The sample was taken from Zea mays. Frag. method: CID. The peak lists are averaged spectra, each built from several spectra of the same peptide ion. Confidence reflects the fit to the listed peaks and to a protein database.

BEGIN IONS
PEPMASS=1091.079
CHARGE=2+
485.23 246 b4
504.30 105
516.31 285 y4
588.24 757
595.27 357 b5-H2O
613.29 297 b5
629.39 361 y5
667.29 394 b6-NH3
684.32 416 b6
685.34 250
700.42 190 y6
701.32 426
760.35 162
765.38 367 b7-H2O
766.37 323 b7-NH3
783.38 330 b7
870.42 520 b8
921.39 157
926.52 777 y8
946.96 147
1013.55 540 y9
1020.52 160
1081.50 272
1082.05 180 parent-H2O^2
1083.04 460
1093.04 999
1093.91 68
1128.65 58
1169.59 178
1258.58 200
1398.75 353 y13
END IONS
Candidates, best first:
* EQLNQAVSGQLSPEAIVELR: 0.99
Mods: none
Intensity explained: 57%